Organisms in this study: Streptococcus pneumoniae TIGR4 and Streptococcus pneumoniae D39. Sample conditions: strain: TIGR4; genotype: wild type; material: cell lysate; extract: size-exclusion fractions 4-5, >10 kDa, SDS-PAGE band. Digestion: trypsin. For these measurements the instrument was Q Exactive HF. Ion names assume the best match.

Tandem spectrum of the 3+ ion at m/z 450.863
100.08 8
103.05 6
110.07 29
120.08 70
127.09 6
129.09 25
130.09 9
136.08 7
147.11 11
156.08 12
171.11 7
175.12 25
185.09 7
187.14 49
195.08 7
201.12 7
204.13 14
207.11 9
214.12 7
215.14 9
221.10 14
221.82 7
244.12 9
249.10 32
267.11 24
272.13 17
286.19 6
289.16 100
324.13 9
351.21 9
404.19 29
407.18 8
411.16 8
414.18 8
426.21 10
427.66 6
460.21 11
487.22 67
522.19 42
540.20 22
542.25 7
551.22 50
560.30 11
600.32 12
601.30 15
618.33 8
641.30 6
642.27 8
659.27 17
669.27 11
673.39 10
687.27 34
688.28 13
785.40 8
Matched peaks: {"175.12": "y1 +R", "289.16": "y2 +N", "404.19": "y3 +D", "551.22": "y4 +M(ox)", "267.11": "b2 +EH", "324.13": "b3 +G", "540.20": "b5 +TD", "687.27": "b6 +F", "272.13": "y2-NH3", "487.22": "y4-CH4SO", "249.10": "b2-H2O", "522.19": "b5-H2O", "659.27": "a6", "411.16": "int(HGTD)", "110.07": "imm H", "120.08": "imm F"}
Leading candidate: EHGTDFLM(ox)DNR - very strong, 99%
Modified residues: oxidation on M8
Calculated mass: 1349.5670 Da
Matched intensity: 59%
Bonds covered: 8 of 10